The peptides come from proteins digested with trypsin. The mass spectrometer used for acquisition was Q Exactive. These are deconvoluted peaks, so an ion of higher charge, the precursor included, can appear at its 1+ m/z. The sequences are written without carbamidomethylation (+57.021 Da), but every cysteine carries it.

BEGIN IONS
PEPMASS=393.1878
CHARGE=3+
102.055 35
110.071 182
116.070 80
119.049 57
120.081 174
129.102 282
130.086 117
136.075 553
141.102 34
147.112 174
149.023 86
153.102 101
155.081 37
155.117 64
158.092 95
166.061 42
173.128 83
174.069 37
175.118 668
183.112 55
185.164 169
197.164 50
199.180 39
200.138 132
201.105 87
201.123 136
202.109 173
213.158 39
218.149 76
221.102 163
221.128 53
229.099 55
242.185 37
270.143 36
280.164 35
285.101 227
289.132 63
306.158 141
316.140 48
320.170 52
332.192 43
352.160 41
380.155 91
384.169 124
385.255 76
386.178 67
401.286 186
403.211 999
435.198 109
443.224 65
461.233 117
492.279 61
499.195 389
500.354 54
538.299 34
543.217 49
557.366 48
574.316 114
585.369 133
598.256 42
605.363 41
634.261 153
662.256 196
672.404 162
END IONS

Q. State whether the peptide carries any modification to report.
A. Yes: oxidation on M1.

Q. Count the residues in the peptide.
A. Residue count: 9.

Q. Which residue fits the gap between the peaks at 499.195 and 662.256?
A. A difference of 163.061 is observed; it matches tyrosine (Y), residue mass 163.063.

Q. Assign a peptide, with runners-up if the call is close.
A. M(+15.99)HVDYIPMR
ID confidence: firm

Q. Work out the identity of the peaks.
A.
- y3, 403.211
- y1, 175.118
- Y immonium, 136.075
- b4, 499.195
- b2, 285.101
- b5, 662.256
- H immonium, 110.071
- y3 2+, 202.109
- b2-CH4SO, 221.102
- a5, 634.261
- y2, 306.158
- b3, 384.169
- b4-CH4SO, 435.198
- y1-NH3, 158.092
- int. PM-CO, 201.105
- y2-NH3, 289.132
- int. PM, 229.099
- b3-CH4SO, 320.170
- b5-CH4SO, 598.256
- int. HVD, 352.160

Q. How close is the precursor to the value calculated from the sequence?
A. The theoretical value, m/z 393.1879, yields a relative error of -0.4 ppm.

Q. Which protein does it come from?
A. hydroxyacylglutathione hydrolase (DASC09_052520, A0AAV5QU57, Saccharomycopsis crataegensis), residues 24 to 32.